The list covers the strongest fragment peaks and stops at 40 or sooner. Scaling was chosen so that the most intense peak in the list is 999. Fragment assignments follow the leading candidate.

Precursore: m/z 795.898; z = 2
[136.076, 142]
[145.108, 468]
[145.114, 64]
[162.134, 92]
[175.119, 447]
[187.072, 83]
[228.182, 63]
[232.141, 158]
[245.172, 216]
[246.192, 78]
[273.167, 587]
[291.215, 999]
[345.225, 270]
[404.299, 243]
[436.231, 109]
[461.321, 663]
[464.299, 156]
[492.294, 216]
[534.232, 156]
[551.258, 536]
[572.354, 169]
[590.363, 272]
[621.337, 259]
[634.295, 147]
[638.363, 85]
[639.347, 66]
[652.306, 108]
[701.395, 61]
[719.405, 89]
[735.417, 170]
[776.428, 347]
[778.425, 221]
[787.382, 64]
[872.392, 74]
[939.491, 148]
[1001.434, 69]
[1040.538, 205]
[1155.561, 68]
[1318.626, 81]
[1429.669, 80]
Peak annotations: [(291.215, "y1 +K[+144.1021]"), (404.299, "y2 +L"), (461.321, "y3 +G"), (590.363, "y4 +E"), (719.405, "y5 +E"), (776.428, "y6 +G"), (939.491, "y7 +Y"), (1040.538, "y8 +T"), (1155.561, "y9 +D"), (1318.626, "y10 +Y"), (273.167, "b1 +[+144.1021]-Q"), (436.231, "b2 +Y"), (551.258, "b3 +D"), (652.306, "b4 +T"), (872.392, "b6 +YG"), (1001.434, "b7 +E"), (572.354, "y4-H2O"), (701.395, "y5-H2O"), (534.232, "b3-NH3"), (634.295, "b4-H2O"), (245.172, "a1"), (787.382, "precursor-NH3(2+)"), (187.072, "int. GE"), (136.076, "immonium Y"), (145.108, "tag ion")]
Peptide matches:
1) [+144.1021]-QYDTYGEEGLK[+144.1021] - 0.99
Chemical formula: C65[13C]6H107N15[15N]2O24
Calculated mass: 1589.7817 Da
Intensity explained: 72%
Taxon: Mus musculus
Precursor neutral mass: 1589.781 Da
Order taken from the database: none

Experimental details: Organism: Mus musculus. Experimental condition: material: sperm; itraq mix: Cmtm4 knockout and wild type. The protease here was trypsin. Tandem mass spectra were obtained on Q Exactive.